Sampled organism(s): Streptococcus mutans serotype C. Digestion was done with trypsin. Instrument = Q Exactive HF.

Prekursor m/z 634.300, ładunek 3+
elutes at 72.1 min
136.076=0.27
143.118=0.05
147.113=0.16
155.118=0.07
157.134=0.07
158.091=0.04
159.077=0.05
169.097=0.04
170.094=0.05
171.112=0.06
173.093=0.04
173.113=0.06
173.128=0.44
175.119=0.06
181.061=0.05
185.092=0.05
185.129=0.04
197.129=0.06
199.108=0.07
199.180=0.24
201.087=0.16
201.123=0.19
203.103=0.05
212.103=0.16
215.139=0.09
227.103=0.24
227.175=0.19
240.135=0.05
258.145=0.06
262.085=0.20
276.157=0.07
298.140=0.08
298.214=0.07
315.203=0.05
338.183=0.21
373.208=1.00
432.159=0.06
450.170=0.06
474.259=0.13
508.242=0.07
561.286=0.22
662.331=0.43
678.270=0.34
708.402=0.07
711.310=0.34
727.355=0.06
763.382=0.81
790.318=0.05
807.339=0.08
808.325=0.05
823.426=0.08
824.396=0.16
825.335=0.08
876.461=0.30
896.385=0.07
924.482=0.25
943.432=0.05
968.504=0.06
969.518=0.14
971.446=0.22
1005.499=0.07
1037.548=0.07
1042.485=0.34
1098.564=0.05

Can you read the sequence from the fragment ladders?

The precursor ion at m/z 634.300 carries charge 3+, so its neutral mass is 1899.878 Da.

y-ion ladder, read starting at the C-terminus, from H2O plus a proton (19.018):
y1 147.113: +128.095 = K
y2 276.157: +129.044 = E
y3 373.208: +97.051 = P
y4 474.259: +101.051 = T
y5 561.286: +87.027 = S
y6 662.331: +101.045 = T
y7 763.382: +101.051 = T
y8 876.461: +113.079 = L/I
y9 1005.499: +129.038 = E
From the final y ion to the full peptide (MH+): 895.39 = a gap that this step does not resolve

From the N-terminus, the b series, with one proton (1.007) as its origin:
b2 262.085: +261.078 = a gap, perhaps C(+57.02) + T, or M(+15.99) + N
b4 450.170: +188.085 = a gap, perhaps S + T
b6 678.270: +228.100 = a gap, perhaps D + L/I, or E + V, or M + P, or N + N
b7 825.335: +147.065 = F
b8 896.385: +71.050 = A

Together the steps give <261.078><188.085><228.100>FAELTTSTPEK, with each open stretch written as its mass. Mass does not tell L from I, so L stands for either.

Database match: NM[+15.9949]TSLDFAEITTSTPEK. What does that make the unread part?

NM[+15.9949] accounts for the 261.078 gap (calc. 261.078).
TS accounts for the 188.085 gap (calc. 188.080).
LD accounts for the 228.100 gap (calc. 228.111).
The peptide's calculated mass is 1899.877 Da.

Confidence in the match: 99%
Explained peaks: y1 at 147.113, internal TP-CO at 171.112, internal AE-CO at 173.093, internal SL-CO at 173.128, internal TT-H2O at 185.092, internal IT-H2O at 197.129, internal TP at 199.108, internal AE at 201.087, internal SL at 201.123, internal TT at 203.103, internal IT at 215.139, internal PE at 227.103, y2-H2O at 258.145, b2 at 262.085, y2 at 276.157, y3 at 373.208, b4-H2O at 432.159, b4 at 450.170, y4 at 474.259, y5 at 561.286, y6 at 662.331, b6 at 678.270, y7 at 763.382, b7-H2O at 807.339, b7-NH3 at 808.325, b7 at 825.335, y8 at 876.461, b8 at 896.385, y9 at 1005.499